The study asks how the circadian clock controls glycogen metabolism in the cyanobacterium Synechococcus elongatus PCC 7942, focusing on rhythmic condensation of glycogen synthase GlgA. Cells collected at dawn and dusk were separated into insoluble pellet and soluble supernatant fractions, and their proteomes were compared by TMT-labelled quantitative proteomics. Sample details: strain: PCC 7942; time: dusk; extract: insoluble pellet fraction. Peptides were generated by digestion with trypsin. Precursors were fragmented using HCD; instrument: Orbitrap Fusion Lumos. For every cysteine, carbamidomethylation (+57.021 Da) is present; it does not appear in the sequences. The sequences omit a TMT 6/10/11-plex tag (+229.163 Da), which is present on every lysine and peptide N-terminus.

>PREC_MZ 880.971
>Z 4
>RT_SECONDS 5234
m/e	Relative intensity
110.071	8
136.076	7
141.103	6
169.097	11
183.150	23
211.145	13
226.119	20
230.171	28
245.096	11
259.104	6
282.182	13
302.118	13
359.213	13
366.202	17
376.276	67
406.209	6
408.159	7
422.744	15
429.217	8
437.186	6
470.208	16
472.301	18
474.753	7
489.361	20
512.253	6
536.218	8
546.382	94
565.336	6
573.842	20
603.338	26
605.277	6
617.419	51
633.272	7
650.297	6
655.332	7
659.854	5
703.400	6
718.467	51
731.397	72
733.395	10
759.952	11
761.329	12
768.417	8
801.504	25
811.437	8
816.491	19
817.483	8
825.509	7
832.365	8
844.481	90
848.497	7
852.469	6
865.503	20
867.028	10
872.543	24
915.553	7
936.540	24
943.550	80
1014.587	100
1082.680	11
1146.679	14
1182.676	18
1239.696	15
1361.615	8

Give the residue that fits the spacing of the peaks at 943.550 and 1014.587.
The residue matching the gap of 71.037 is alanine (A), residue mass 71.037.

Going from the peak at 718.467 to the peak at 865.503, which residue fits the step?
Between the peaks lies a gap of 147.036, matching methionine (M) with oxidation, for which the residue mass is 147.035.

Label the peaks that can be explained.
b7 at 1014.587, y3 at 546.382, b5 at 844.481, b6 at 943.550, b4 at 731.397, y1 at 376.276, y4 at 617.419, y5 at 718.467, whole tag at 230.171, b3 at 603.338, y6-CH4SO at 801.504, y7-CH4SO at 872.543, y7 at 936.540, internal-PL-CO at 183.150, internal-PAG at 226.119, y6 at 865.503, y2 at 489.361, y9 2+ at 573.842, a5 at 816.491, b2 at 472.301, b9 at 1182.676, internal-PAGPM[Oxidation] at 470.208, b10 at 1239.696, y9 at 1146.679, internal-PL at 211.145, b1 at 359.213, internal-GPM[Oxidation] at 302.118, internal-PLA at 282.182, y9-CH4SO at 1082.680, internal-PM[Oxidation] at 245.096, internal-AP at 169.097, a5 13C at 817.483, internal-PM[Oxidation]YQ at 536.218, internal-PLAM[Oxidation] at 429.217, Y immonium at 136.076, a6 at 915.553, internal-PAGPM[Oxidation]Y at 633.272, internal-PM[Oxidation]Y at 408.159, internal-SGN at 259.104, a4 at 703.400, internal-AP-CO at 141.103

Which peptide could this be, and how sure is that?
EIMQLVAPAGPM[Oxidation]YQAGTLSGNPLAM[Oxidation]TAGIK (99%)

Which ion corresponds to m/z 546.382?
The peak at m/z 546.382 belongs to y3, i.e. the last 3 residues (GIK), charge 1+.

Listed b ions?
b1, b2, b3, b4, b5, b6, b7, b9 and b10.

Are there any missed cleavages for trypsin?
Zero missed sites.

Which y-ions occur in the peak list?
y1, y2, y3, y4, y5, y6, y7 and y9.